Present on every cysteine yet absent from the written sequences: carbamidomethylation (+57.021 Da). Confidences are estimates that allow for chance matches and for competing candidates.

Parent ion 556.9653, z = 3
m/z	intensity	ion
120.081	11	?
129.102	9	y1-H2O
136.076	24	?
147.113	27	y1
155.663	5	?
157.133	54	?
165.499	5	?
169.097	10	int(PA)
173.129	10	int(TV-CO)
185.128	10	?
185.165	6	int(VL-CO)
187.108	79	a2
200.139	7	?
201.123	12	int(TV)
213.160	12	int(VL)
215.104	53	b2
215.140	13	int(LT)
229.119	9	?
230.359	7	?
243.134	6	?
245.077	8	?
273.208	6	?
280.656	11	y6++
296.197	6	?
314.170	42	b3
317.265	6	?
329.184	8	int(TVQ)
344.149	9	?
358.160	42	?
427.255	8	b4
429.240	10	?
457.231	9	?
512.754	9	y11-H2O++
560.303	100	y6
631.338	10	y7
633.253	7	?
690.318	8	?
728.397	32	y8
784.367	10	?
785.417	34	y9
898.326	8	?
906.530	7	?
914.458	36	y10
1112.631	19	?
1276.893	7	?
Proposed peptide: DVVLTVQEGPAPAGSTK
P(correct): 99%
Modifications: none
Protein match: Arrestin domain-containing protein 17 (LOC113503604, A0A7E5WL28)
Observed mass: 1667.874 Da

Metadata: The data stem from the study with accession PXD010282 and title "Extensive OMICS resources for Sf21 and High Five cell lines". The study covers Spodoptera frugiperda and Trichoplusia ni. Sample conditions: strain: High Five; material: cells; extract: tryptic peptides, high pH reversed-phase prefractionated; method: MaxQuant Andromeda peak list, HCD FTMS. Protease for the digest: trypsin. The software merged each recognised isotope cluster into one peak at charge 1.